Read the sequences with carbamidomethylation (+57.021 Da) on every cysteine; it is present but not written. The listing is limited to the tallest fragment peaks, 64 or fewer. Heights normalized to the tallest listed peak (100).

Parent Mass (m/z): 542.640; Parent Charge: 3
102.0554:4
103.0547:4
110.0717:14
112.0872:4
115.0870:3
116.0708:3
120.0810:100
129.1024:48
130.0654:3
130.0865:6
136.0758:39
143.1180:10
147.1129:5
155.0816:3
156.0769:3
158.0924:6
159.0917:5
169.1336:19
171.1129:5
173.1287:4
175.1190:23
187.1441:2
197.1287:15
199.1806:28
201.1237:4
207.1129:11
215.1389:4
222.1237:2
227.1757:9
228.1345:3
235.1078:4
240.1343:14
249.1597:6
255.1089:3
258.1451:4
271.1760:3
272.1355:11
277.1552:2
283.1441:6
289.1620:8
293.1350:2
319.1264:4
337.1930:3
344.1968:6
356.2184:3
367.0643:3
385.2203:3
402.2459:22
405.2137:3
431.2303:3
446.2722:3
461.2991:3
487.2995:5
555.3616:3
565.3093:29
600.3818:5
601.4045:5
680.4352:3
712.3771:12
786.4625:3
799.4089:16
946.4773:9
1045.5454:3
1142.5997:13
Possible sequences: {"LLEKPVFSFYLNR": "confident, 99%"}
PTMs: none
Molecular formula: C79H120N18O19
Backbone bonds with an ion: 11 of 12
Protein: Napsin A aspartic peptidase (Napsa, F7FL28)
Position in protein: 207-219
Taxon: Rattus norvegicus
Explained peaks:
102.06 → imm E
112.09 → imm R-NH3
120.08 → imm F
136.08 → imm Y
158.09 → y1-NH3
169.13 → internal PV-CO
175.12 → y1
197.13 → internal PV
199.18 → a2
207.11 → internal FS-CO
227.18 → b2
228.13 → internal LN
235.11 → internal FS
240.13 → internal EK-H2O
249.16 → internal YL-CO
258.15 → internal EK
272.14 → y2-NH3
277.16 → internal YL
289.16 → y2
344.20 → internal PVF
356.22 → b3
385.22 → y3-NH3
402.25 → y3
431.23 → internal PVFS
565.31 → y4
680.44 → b6
712.38 → y5
799.41 → y6
946.48 → y7
1045.55 → y8
1142.60 → y9

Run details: The biological material was derived from Rattus norvegicus. The peptides come from proteins digested with trypsin.